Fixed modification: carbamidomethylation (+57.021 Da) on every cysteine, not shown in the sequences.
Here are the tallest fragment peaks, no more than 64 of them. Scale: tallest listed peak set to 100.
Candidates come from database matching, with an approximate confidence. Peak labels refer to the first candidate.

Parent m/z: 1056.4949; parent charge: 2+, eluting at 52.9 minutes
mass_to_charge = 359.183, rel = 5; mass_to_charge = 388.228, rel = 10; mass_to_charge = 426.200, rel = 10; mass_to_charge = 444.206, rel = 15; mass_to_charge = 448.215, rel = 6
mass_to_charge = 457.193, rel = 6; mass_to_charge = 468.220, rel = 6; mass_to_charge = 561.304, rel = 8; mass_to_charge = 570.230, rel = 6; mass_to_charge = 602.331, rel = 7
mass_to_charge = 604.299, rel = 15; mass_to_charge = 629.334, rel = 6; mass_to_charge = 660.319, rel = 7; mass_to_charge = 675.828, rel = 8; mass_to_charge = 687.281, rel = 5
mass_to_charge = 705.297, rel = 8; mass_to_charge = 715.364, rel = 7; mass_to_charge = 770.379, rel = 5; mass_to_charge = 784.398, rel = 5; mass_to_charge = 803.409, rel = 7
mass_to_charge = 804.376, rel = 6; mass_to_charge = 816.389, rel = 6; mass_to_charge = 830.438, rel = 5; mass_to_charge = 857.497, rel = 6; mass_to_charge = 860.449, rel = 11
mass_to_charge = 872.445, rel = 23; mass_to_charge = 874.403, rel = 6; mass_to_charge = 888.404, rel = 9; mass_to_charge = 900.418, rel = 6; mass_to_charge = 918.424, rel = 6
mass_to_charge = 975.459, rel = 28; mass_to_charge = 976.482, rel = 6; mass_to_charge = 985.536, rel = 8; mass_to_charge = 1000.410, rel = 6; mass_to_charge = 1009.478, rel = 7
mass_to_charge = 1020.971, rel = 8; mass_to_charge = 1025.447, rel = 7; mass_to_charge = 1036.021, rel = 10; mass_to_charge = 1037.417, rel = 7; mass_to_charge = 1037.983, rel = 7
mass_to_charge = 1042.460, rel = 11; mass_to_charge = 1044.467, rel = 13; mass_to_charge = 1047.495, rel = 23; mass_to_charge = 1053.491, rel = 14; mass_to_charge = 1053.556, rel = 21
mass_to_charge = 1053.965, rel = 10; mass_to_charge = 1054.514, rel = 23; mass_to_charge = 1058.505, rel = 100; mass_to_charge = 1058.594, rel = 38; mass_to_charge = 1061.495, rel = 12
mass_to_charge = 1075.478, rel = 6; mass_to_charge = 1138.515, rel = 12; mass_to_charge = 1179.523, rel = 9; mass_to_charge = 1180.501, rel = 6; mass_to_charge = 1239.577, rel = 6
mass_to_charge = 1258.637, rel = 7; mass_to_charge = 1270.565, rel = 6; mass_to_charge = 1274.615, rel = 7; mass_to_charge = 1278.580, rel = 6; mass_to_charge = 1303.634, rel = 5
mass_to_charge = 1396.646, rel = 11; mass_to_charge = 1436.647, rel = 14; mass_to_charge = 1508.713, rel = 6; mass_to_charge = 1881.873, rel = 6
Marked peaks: {"y(4)": 388.228, "y(6)": 604.299, "y(8)": 918.424, "y(10)": 1179.523, "y(11)": 1278.580, "y(13)": 1436.647, "b(5)": 448.215, "b(6)": 561.304, "y(8)-H2O": 900.418, "b(9)-H2O": 816.389, "b(11)-H2O": 1075.478, "prec-H2O(2+)": 1047.495}
Top candidate: FASAALDGTVCTWQSEVGGR
Probability correct: 90%
Not ruled out: none
Molecular formula: C90H138N26O31S; Calculated monoisotopic mass: 2110.9742 Da; Mass error: +0.5 ppm; Explained intensity: 16%; Order taken from the database: F1-A5, G8-T9, C11-T12, W13-Q14, S15-E16, V17-R20

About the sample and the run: Biological source: Arabidopsis thaliana. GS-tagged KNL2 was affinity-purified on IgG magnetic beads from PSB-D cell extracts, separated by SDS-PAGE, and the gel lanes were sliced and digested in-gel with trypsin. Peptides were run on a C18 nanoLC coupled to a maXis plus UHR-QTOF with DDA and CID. Conditions of this sample: extract: IgG bead affinity purification, in-gel tryptic digest. Enzyme: trypsin. Instrument of acquisition: maXis.